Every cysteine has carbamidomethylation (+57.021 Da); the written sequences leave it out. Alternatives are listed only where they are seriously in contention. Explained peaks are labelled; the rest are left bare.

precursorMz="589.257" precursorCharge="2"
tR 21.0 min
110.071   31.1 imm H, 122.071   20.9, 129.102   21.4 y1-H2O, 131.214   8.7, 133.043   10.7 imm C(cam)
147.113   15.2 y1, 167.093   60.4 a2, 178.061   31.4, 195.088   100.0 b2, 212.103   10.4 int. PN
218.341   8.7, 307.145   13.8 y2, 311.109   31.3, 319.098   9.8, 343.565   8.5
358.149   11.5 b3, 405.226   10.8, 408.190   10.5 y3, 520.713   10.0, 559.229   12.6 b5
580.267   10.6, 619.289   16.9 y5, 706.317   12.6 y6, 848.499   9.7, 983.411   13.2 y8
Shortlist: {"GHYNSPNTCK": "99%"}
Modifications: only the fixed ones
Formula: C48H72N16O17S
Share of listed intensity explained: 68%
Bonds covered: 7 of 9
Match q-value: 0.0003

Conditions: Source species: Arabidopsis thaliana. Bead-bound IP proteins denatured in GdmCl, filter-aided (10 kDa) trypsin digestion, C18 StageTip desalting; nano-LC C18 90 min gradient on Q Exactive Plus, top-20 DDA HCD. Conditions of this sample: genotype: FER-GFP transgenic; treatment: FER-GFP pull-down. Proteolysis: trypsin. Mass spectrometer Q Exactive Plus, fragmentation HCD.